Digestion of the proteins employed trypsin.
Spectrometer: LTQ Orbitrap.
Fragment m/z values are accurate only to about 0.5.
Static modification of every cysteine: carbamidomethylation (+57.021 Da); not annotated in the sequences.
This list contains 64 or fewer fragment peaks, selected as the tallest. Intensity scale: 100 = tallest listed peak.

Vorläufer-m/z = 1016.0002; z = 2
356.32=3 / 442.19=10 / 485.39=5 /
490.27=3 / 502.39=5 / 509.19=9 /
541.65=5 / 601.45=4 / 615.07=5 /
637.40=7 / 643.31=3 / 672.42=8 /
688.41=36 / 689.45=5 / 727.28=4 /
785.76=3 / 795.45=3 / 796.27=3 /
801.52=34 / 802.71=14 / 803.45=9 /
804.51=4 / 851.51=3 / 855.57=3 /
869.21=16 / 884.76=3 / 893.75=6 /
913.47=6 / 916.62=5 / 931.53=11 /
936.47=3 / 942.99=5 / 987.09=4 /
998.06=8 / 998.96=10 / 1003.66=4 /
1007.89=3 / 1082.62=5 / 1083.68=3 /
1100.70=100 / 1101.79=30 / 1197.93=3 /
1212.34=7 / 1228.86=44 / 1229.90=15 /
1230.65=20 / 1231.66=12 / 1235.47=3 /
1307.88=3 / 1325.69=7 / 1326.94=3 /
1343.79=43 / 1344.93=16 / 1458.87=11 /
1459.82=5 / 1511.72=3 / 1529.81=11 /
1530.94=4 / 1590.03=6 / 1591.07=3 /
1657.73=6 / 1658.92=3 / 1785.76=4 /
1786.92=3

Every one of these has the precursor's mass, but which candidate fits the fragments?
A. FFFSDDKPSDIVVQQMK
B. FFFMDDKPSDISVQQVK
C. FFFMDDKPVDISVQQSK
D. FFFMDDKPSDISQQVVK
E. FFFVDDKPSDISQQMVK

B

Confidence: 99%
Fragment annotation:
y3-H2O	356.32
b3	442.19
y4-NH3	485.39
y4	502.39
y5	601.45
y11++	615.07
b5	688.41
b5 M+1	689.45
y14++	795.45
y7	801.52
y7 M+1	802.71
b6	803.45
b6 M+1	804.51
y15++	869.21
b7-H2O	913.47
y8	916.62
b7	931.53
y9	1003.66
y10-H2O	1082.62
y10	1100.70
y10 M+1	1101.79
y11	1228.86
y11 M+1	1229.90
b10	1230.65
b10 M+1	1231.66
b11-H2O	1325.69
y12	1343.79
y12 M+1	1344.93
y13	1458.87
y13 M+1	1459.82
b13-H2O	1511.72
b13	1529.81
b13 M+1	1530.94
y14	1590.03
y14 M+1	1591.07
b14	1657.73
b14 M+1	1658.92